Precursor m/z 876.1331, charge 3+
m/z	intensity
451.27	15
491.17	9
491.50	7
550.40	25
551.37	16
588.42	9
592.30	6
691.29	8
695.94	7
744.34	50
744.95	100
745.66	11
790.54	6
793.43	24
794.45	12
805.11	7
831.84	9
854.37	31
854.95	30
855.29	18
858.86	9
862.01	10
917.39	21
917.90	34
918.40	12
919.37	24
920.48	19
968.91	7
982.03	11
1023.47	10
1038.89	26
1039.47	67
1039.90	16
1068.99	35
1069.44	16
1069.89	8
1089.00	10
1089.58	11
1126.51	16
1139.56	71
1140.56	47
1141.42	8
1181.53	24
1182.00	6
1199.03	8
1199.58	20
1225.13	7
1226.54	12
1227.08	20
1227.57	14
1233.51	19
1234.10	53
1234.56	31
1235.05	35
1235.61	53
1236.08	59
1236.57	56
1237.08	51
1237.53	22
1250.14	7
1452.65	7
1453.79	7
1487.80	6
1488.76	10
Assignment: (+304.21)-ADTVVEVRPTDGSSDQDVK(+304.21)
Probability: 0.99
PTMs: a TMTpro tag on the N-terminus and a TMTpro tag on K19
Formula: C98[13C]14H186N26[15N]4O41
Explained intensity: 37%
Bond coverage: 12 of 18
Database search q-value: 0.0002
Protein match: DUF4097 domain-containing protein (KY5_5708, A0A291QGT9)
Residues: 29-47
Order not fixed by the main ion series: P9-D11, G12-D15, Q16-D17
Peaks accounted for: 451.27 -> y1; 491.17 -> b2; 550.40 -> y2; 592.30 -> b3; 691.29 -> b4; 744.34 -> b11++; 790.54 -> b5; 793.43 -> y4; 794.45 -> y4 iso1; 805.11 -> y12++; 854.37 -> y13++; 917.90 -> b15++; 919.37 -> b6 or y14++; 968.91 -> y15++; 1039.47 -> b17++; 1068.99 -> y17++; 1089.00 -> b18++; 1126.51 -> y18++; 1139.56 -> y8; 1140.56 -> y8 iso1; 1452.65 -> y11; 1453.79 -> y11 iso1; 1487.80 -> b11

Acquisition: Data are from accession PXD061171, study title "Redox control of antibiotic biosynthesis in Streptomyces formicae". The origin of the sample is Streptomyces formicae. The enzyme used for digestion was trypsin. Instrument: Orbitrap Eclipse (fragmentation by CID). MS2 resolution: low (0.5 m/z tolerance).